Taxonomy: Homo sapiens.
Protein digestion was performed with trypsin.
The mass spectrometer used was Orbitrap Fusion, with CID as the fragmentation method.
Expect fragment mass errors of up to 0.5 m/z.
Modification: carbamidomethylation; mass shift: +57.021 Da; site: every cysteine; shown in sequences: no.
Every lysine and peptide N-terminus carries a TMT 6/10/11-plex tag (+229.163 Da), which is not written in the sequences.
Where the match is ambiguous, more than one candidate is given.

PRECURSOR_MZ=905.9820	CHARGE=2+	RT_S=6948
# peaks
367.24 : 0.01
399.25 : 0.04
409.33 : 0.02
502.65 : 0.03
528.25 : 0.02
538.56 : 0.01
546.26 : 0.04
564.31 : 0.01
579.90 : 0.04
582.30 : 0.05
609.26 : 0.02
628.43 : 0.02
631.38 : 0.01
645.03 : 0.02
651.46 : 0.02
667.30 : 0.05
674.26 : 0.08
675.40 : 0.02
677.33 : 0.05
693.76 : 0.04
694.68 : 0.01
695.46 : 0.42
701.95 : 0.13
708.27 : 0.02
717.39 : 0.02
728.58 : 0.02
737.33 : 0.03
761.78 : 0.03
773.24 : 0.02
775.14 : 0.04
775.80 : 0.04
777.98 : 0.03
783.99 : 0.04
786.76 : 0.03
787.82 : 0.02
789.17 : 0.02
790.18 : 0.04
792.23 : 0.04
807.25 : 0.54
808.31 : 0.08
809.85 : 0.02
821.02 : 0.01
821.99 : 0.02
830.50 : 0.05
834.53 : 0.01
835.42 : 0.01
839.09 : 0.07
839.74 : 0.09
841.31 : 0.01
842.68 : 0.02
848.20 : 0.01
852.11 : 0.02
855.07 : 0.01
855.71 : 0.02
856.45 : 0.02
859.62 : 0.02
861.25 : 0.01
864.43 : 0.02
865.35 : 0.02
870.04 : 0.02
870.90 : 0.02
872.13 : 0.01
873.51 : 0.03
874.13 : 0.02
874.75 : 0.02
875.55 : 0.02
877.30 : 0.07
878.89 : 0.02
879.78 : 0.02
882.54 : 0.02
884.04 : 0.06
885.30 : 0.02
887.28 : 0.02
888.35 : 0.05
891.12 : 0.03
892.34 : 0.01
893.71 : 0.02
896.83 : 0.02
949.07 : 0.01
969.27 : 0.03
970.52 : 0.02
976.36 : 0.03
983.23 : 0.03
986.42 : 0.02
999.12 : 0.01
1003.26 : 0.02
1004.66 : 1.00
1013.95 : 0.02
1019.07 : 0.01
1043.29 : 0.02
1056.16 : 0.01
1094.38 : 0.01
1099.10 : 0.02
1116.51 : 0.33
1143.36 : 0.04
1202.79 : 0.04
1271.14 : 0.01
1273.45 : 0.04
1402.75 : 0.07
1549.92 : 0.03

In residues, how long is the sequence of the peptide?
The peptide has 15 residues.

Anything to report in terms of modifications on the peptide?
No, none.

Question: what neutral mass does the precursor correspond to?
The value is 1809.949 Da, the product of (m/z − 1.00728) and 2.

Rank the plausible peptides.
HGGTIPIVPTAEFQD (99%)

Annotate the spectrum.
582.30 (b4), 667.30 (a5), 677.33 (b5-H2O), 695.46 (b5), 701.95 (b12++), 807.25 (y7), 808.31 (y7 iso1), 839.74 (b14++), 888.35 (y8-H2O), 986.42 (b8-H2O), 1004.66 (b8), 1116.51 (y10), 1202.79 (b10), 1402.75 (b12), 1549.92 (b13)